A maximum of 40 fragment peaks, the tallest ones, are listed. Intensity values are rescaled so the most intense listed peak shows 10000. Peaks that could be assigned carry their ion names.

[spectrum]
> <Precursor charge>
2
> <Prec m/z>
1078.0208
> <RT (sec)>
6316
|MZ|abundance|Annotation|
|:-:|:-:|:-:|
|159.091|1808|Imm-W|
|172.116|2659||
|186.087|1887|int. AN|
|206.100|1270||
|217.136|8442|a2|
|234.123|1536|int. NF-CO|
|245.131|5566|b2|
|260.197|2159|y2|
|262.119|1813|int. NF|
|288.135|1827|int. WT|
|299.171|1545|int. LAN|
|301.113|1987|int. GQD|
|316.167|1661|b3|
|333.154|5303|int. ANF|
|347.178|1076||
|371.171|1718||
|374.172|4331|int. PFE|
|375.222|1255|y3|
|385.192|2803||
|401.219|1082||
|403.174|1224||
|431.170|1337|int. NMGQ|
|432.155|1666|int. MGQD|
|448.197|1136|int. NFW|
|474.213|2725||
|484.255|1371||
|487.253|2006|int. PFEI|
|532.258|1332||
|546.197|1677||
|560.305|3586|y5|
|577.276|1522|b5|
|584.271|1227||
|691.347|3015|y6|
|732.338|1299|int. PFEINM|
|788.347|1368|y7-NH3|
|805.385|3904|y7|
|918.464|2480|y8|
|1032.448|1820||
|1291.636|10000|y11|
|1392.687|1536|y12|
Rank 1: MLANFWTPFEINMGQDIK [firm]
Calculated mass: 2154.0278 Da | Mass error: -0.4 ppm | Bonds covered: 11 of 17 | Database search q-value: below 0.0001 | Protein match: Ribonucleoside-diphosphate reductase subunit beta (nrdB, A0A0B6AAM6) | Residues the ladder does not order: M1-L2, N4-F5, P8-E10, G14-Q15, I17-K18

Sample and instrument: The material is from Priestia megaterium NBRC 15308 = ATCC 14581. Sample conditions: strain: NBRC 15308 (ATCC 14581). The enzyme used for digestion was trypsin. The instrument in this experiment was Q Exactive.